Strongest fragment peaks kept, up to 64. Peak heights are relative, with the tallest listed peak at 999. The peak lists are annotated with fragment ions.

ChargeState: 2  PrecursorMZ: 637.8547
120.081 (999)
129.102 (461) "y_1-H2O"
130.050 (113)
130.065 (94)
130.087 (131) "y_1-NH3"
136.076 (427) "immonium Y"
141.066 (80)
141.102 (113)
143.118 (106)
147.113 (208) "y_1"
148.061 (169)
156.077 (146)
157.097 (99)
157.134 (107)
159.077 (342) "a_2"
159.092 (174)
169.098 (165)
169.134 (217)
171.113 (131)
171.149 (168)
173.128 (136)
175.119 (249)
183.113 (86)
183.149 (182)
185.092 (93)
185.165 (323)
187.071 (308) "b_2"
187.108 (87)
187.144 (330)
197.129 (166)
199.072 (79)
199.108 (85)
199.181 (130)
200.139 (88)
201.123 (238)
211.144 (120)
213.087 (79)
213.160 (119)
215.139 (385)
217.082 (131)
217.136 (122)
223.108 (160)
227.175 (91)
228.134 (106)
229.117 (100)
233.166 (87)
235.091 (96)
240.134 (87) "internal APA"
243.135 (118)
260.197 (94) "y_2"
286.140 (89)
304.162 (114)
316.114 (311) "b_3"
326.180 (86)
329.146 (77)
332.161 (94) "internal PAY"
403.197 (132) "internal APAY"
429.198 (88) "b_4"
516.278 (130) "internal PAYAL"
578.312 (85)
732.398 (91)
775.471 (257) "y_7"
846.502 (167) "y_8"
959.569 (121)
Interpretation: DAELAPAYALLK
Confidence in the match: 99%
PTMs: none | Calculated monoisotopic mass: 1273.6918 Da | Intensity explained: 30% | Bonds covered: 6 of 11 | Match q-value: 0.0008 | Protein's organism: Mus musculus | Termini: one end was not made by the enzyme

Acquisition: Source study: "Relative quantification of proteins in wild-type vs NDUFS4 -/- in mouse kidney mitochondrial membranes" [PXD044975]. The sample under study is from Mus musculus. Kidney mitochondrial membranes (20 µg) digested with trypsin in 0.5% deoxycholate for 48 h; deoxycholate removed by ethyl acetate extraction; nano C18 reverse-phase LC, 84 min gradient; Q Exactive Plus, HCD top-10 DDA, label-free. Conditions of this sample: material: kidney mitochondrial membranes; genotype: wild type; health: healthy; time: age 4-5 weeks. The peptides result from digestion with trypsin. The fragmentation method was HCD.